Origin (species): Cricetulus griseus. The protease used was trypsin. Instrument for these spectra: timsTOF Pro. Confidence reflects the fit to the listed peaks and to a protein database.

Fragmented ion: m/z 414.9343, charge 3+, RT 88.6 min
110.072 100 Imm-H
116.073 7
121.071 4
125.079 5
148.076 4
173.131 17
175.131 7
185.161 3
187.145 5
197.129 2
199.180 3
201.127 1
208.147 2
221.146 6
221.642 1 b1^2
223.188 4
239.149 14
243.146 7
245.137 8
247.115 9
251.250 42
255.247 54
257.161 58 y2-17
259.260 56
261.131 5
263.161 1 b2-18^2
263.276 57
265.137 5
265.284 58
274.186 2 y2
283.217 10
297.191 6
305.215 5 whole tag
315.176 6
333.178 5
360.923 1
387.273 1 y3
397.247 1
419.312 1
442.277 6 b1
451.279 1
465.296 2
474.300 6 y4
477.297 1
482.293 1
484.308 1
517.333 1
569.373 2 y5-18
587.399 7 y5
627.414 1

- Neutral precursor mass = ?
  1241.781 Da, the result of (m/z minus 1.00728) times 3.

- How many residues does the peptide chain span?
  Residue count: 8.

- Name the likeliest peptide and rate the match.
  (tmtpro)-HTLLSLVR [high]

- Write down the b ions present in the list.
  b1.

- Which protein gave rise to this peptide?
  E3 ubiquitin-protein ligase UBR4 isoform X2 (Ubr4, A0A9J7FF48), residues 1286 to 1293.

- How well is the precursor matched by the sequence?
  The computed m/z is 414.9333; the error is therefore +2.4 ppm.